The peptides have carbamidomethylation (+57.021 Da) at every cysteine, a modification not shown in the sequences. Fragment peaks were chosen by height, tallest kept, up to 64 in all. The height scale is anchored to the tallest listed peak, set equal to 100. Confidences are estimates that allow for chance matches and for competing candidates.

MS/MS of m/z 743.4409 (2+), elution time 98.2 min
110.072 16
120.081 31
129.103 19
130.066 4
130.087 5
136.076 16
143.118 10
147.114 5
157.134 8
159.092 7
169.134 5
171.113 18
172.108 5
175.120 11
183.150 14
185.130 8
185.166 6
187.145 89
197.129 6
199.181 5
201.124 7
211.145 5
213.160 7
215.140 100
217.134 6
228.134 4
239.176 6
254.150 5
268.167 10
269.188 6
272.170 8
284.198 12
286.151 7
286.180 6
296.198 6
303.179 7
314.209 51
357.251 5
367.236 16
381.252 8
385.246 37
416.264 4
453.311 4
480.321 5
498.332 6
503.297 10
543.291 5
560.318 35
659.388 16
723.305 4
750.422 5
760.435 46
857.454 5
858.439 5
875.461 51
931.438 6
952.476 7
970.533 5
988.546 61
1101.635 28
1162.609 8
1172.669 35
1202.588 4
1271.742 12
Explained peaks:
303.179,y2+
416.264,y3+
503.297,y4+
560.318,y5+
659.388,y6+
760.435,y7+
875.461,y8+
988.546,y9+
1101.635,y10+
1172.669,y11+
1271.742,y12+
215.140,b2+
314.209,b3+
385.246,b4+
498.332,b5+
172.108,y1-NH3+
286.151,y2-NH3+
543.291,y5-NH3+
857.454,y8-H2O+
858.439,y8-NH3+
970.533,y9-H2O+
197.129,b2-H2O+
296.198,b3-H2O+
367.236,b4-H2O+
480.321,b5-H2O+
187.145,a2+
357.251,a4+
143.118,int VA-CO
157.134,int AI-CO
171.113,int VA
185.130,int AI
185.166,int LV-CO
201.124,int TV
213.160,int LV
228.134,int IN
284.198,int LVA
Likeliest peptide: TLVAILDTVGSINR[Methyl]
ID confidence: 75%

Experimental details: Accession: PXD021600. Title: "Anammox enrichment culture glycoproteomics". Species in the dataset: Candidatus Kuenenia stuttgartensis and Candidatus Brocadia sapporoensis. Protease for the digest: trypsin. Acquired on Q Exactive with HCD.